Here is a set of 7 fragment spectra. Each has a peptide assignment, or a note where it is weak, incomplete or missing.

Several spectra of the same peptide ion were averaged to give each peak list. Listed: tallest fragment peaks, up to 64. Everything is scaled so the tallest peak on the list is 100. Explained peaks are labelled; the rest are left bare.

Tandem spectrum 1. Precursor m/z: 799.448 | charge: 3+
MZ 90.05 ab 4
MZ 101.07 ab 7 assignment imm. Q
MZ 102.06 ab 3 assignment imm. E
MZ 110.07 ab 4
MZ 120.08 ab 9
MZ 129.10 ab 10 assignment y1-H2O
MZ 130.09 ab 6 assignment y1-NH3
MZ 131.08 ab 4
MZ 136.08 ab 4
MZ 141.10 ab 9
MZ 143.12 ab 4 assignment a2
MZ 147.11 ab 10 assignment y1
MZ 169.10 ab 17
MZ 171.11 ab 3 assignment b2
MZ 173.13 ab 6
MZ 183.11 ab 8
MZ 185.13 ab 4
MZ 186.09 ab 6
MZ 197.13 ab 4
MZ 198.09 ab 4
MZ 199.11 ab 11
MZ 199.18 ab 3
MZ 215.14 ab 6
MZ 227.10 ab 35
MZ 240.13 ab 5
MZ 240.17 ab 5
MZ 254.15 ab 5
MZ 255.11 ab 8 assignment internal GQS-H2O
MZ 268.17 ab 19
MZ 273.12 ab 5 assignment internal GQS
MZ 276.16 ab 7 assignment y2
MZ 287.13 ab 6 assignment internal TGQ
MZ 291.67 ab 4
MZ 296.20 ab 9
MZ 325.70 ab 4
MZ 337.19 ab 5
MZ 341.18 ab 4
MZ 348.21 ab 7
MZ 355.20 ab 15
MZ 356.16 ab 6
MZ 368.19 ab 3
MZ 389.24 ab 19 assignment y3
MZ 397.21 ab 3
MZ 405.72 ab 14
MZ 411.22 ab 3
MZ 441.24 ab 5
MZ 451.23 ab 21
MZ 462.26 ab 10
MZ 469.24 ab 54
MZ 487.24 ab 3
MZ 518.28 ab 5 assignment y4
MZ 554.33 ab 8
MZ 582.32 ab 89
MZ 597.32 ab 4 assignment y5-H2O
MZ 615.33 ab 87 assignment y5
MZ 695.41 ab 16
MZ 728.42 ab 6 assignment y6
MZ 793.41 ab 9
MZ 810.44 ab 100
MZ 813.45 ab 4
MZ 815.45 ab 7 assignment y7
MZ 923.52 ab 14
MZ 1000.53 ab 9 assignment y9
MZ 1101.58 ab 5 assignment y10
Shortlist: {"A[+42.0470]GVSNLLDILSAVTGQSIPELEK": "90%"}
PTMs: trimethylation on A1
Calculated monoisotopic mass: 2395.3210 Da
Protein's organism: Escherichia coli

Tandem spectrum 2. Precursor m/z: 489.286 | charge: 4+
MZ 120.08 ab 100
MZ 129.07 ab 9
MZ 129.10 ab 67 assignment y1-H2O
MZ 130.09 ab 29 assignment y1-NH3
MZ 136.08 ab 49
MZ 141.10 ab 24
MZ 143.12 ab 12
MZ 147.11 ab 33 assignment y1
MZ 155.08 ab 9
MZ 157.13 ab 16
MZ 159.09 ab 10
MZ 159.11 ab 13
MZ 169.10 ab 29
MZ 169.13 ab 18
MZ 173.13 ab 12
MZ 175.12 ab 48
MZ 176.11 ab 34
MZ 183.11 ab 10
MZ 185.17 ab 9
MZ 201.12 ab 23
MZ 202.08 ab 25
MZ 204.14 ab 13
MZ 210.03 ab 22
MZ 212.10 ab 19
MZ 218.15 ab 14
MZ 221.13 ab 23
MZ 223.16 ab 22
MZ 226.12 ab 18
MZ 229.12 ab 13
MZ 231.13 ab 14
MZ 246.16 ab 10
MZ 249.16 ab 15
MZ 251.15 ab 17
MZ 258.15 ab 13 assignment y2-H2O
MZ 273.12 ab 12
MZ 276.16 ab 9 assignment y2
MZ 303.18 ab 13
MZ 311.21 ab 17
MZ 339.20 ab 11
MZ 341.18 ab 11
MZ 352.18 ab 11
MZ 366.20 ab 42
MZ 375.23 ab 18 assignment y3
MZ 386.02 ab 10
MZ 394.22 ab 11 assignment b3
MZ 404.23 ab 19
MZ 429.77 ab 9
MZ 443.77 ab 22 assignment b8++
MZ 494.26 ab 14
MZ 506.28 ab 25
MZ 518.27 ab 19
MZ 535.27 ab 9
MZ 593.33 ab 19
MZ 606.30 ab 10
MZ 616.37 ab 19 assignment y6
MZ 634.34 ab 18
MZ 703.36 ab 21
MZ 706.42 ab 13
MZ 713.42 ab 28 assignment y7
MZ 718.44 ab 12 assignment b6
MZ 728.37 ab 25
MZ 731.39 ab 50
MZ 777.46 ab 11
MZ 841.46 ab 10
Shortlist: {"KHQKPVPALNQPGGI[+14.0157]VEK": "99%"}
PTMs: methylation on I15
Calculated monoisotopic mass: 1953.1160 Da
Protein's organism: Escherichia coli

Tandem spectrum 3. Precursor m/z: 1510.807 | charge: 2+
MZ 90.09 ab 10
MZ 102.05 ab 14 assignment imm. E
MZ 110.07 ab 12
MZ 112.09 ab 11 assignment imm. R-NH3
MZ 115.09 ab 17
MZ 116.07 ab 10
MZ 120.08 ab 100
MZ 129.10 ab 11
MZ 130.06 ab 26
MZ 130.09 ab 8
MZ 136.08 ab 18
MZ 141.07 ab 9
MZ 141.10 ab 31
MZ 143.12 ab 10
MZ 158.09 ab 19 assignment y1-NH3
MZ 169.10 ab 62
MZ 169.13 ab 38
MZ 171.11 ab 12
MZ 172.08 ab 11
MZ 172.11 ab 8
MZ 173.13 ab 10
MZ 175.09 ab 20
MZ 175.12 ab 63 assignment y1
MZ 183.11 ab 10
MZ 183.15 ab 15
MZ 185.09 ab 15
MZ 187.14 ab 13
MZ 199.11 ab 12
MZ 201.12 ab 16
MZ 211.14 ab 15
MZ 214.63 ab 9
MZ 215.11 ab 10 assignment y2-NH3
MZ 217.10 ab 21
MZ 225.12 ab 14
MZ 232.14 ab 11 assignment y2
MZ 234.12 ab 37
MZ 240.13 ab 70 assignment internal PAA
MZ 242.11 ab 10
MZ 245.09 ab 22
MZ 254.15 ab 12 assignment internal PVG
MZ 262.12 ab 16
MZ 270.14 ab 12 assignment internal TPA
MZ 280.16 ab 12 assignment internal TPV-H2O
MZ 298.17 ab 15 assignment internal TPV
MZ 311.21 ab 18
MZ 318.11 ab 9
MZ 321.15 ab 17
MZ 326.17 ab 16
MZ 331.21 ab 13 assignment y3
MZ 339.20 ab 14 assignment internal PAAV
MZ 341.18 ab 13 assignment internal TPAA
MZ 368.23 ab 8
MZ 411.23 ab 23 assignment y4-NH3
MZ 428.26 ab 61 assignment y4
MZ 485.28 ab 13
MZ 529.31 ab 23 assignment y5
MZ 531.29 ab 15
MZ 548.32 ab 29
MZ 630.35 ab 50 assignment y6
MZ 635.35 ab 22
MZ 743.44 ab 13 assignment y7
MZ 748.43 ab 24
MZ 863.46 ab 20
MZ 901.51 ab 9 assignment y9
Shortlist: {"VVPNDREITM[+15.9949]R[+10.0083]ELTPAAVTGTLTTPVGR": "90%"}
PTMs: oxidation on M10 and a heavy SILAC label on R11
Calculated monoisotopic mass: 3019.6000 Da
Protein's organism: Escherichia coli

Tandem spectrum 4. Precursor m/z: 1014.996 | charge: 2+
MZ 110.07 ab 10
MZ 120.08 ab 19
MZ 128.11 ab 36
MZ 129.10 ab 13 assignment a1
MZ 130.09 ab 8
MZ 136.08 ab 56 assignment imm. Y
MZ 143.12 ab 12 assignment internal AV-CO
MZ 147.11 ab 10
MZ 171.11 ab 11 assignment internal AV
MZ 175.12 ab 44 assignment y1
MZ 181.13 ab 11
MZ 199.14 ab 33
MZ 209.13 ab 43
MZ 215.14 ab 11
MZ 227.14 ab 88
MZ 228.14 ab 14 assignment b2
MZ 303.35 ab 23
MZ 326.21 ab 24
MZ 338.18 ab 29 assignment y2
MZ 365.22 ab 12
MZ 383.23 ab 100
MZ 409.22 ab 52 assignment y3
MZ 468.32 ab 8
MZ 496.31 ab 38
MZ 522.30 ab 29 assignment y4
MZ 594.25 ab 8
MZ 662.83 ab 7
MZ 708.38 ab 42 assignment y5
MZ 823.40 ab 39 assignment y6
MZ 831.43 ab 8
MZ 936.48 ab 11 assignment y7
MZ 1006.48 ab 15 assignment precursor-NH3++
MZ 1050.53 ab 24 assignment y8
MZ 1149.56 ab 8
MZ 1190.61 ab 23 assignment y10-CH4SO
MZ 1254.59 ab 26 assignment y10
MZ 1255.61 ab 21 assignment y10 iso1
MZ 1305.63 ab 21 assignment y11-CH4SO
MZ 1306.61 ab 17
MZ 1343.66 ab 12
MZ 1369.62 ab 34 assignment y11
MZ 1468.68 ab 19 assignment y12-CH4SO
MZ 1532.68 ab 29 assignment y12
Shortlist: {"[+43.0058]-LAVGLYDGM[+15.9949]NLDWLAYR": "99%"}
PTMs: carbamylation on the N-terminus and oxidation on M9
Calculated monoisotopic mass: 2027.9775 Da
Protein's organism: Escherichia coli

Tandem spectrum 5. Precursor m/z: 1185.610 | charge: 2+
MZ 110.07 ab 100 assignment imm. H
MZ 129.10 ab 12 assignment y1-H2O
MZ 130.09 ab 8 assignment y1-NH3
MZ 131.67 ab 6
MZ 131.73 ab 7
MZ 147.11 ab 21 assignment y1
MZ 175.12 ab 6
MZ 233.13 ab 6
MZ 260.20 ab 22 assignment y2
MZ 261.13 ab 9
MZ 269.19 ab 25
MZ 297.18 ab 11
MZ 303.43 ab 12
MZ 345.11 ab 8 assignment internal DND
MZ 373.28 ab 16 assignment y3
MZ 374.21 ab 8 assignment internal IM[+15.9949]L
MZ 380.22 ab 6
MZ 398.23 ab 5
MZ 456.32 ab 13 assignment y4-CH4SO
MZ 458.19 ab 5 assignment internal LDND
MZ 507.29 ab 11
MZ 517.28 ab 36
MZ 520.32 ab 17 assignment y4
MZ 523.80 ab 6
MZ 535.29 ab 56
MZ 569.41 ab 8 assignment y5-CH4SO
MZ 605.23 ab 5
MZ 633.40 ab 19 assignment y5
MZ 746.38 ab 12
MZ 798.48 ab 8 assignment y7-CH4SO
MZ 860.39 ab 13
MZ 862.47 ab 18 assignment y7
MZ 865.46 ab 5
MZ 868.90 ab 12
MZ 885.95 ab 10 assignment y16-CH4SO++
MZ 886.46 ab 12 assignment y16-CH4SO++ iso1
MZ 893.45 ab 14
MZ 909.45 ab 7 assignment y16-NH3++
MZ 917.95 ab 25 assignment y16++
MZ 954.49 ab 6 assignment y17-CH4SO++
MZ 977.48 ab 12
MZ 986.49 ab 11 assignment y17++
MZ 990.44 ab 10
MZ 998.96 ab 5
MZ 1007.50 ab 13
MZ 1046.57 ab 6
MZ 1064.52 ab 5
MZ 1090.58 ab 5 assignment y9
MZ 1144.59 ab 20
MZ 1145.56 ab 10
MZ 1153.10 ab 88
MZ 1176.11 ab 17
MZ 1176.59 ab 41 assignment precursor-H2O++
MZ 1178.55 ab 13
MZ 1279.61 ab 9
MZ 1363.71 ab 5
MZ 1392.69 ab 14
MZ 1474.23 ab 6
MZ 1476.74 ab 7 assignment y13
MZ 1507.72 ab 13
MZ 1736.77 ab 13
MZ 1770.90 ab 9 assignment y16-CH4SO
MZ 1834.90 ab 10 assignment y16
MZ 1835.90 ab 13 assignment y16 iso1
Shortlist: {"[+71.0371]-IITHPNFNGNTLDNDIM[+15.9949]LIK": "99%"}
PTMs: propionamide on the N-terminus and oxidation on M17
Calculated monoisotopic mass: 2369.2049 Da

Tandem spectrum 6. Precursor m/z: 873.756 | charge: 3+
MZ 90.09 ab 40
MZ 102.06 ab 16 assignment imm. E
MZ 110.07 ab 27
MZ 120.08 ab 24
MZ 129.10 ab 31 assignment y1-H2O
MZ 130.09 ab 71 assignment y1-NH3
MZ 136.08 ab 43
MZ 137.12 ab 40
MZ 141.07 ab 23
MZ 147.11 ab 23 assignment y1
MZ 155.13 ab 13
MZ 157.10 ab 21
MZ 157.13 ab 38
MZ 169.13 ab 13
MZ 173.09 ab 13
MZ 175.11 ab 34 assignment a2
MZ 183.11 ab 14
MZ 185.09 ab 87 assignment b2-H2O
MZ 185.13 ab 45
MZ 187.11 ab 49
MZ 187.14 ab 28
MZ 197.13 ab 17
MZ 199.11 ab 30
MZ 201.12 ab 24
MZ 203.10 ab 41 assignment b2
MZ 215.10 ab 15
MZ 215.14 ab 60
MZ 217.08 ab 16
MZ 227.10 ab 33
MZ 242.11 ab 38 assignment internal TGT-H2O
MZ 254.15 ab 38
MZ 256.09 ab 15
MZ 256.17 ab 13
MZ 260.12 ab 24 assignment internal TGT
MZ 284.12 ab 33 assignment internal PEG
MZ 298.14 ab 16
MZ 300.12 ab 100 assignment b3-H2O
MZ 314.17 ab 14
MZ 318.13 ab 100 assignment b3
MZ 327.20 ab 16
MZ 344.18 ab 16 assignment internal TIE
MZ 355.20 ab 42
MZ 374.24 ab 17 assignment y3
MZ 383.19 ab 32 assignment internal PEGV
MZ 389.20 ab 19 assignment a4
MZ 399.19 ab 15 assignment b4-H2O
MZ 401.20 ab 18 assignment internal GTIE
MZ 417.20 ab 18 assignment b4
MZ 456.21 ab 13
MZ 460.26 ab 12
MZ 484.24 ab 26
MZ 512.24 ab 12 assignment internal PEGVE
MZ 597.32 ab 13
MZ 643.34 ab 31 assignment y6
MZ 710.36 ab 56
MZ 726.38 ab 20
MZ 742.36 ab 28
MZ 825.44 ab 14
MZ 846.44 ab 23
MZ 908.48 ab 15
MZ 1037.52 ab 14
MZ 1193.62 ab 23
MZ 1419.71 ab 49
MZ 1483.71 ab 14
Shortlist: {"TTDVTGTIELPEGVEM[+15.9949]VM[+57.0215]PGDNIK": "70%", "TTDVTGTIE[+57.0215]LPEGVEM[+15.9949]VMPGDNIK": "5%", "TTDVTGTIELPE[+57.0215]GVEM[+15.9949]VMPGDNIK": "5%", "TTDVTGTIELPEGVE[+57.0215]M[+15.9949]VMPGDNIK": "5%"}

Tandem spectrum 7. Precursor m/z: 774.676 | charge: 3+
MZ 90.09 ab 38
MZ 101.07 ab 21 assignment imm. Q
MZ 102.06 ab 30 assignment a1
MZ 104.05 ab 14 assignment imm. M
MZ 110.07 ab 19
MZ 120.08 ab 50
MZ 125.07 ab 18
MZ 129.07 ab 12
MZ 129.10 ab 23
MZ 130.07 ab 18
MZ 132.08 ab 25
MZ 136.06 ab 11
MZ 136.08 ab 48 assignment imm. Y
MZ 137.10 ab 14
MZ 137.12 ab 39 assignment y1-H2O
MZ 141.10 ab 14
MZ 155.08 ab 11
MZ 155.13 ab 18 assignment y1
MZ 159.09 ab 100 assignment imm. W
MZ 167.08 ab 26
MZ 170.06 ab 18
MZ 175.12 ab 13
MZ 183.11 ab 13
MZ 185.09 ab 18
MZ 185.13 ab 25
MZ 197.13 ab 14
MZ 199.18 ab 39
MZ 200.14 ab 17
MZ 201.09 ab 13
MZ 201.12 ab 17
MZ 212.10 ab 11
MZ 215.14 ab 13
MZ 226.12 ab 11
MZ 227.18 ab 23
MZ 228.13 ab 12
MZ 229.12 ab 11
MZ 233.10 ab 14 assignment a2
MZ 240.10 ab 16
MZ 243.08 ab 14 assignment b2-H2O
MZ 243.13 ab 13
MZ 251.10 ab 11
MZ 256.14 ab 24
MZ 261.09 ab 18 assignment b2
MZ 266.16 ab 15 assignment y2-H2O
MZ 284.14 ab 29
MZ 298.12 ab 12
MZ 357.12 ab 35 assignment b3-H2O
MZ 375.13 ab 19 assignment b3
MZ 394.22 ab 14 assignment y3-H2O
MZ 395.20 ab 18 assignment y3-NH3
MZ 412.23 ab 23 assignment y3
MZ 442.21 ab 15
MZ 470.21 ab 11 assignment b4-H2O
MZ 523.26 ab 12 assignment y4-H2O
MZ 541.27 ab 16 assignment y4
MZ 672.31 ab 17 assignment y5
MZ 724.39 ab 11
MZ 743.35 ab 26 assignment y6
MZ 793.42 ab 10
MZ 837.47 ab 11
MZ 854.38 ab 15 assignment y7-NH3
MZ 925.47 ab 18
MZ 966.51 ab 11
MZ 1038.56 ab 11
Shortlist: {"EMNIADYDAELWQAMEQEK[+8.0142]": "90%"}
PTMs: a heavy SILAC label on K19
Calculated monoisotopic mass: 2321.0071 Da
Protein's organism: Escherichia coli

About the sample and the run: The sample was taken from Escherichia coli. Fragmentation was carried out by HCD.